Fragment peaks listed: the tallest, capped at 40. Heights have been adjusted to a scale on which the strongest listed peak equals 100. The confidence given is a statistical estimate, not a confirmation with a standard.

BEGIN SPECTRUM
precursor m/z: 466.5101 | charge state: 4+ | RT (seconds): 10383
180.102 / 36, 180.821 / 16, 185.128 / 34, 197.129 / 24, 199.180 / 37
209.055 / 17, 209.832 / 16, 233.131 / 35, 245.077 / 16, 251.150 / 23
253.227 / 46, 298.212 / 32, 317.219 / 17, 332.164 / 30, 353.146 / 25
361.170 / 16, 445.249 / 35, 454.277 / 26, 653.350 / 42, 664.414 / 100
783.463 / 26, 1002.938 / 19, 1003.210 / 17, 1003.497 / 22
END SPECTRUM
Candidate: LALM[Oxidation]LFDELHPLHGLK (prob. 0.90)
Formula: C87H139N21O22S
Monoisotopic mass: 1862.0124 Da
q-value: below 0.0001
Protein match: Exopolyphosphatase, putative (CT1713, Q8KBS0)
Protein's organism: Chlorobaculum tepidum
Order taken from the database: L1-A2, F6-H10, P11-L12, G14-K16
Fragment annotation: 317.22 (y3); 454.28 (y4); 664.41 (y6); 653.35 (y11(2+)); 185.13 (b2); 298.21 (b3); 445.25 (b4); 245.08 (internal DE); 251.15 (internal LH); 332.16 (internal ALM[Oxidation])

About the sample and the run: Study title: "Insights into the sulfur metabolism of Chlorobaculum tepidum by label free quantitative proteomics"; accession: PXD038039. The biological source of the sample is Chlorobaculum tepidum TLS. Experimental condition: material: whole cell lysate; time: 40 hours post incubation. The protease here was trypsin. Fragmentation mode: HCD.